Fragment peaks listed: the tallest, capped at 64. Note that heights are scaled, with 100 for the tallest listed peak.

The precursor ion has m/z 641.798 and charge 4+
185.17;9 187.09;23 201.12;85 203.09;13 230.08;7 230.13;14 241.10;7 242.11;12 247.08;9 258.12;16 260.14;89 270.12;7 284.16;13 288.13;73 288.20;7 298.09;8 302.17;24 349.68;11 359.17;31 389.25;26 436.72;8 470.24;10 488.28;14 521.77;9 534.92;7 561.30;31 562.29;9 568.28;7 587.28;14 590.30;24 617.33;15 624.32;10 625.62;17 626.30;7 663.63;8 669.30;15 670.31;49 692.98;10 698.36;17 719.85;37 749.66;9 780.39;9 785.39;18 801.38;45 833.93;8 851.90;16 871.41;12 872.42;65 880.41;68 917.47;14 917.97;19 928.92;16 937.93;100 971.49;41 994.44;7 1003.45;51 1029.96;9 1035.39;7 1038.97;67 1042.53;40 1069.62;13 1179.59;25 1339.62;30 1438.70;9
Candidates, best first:
- TVTWAMNGTYVC[+58.0055]HAVSSHGN[+0.9840]ITR (confidence 90%)
Source protein: Intercellular adhesion molecule 1 (ICAM1, Q9ERF7)
Protein positions: 443-465
Neutral mass: 2563.163 Da
Labelled peaks: 201.12 = b2, 203.09 = internal-AM, 230.13 = internal-WA-CO, 258.12 = internal-WA, 260.14 = internal-TW-CO, 270.12 = internal-TW-H2O, 284.16 = b3-H2O, 288.13 = internal-TW, 302.17 = b3, 349.68 = y6++, 359.17 = internal-TWA, 389.25 = y3, 436.72 = y8++, 470.24 = b4-H2O, 521.77 = y10++, 561.30 = y5, 590.30 = y11++, 625.62 = y17+++, 669.30 = y18+++, 692.98 = y19+++, 698.36 = y6, 785.39 = y7, 872.42 = y8, 928.92 = y17-H2O++, 937.93 = y17++, 971.49 = y9, 994.44 = y18-H2O++, 1003.45 = y18++, 1029.96 = y19-H2O++, 1038.97 = y19++, 1042.53 = y10, 1179.59 = y11

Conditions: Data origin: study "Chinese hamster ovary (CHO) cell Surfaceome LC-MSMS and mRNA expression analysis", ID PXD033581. Species sampled: Cricetulus griseus. Sample details: strain: CHO cells; material: cells; extract: cell surface capture N-glycopeptides (biotin hydrazide, streptavidin, PNGaseF release). Digest: trypsin. Data were collected on Q Exactive HF-X.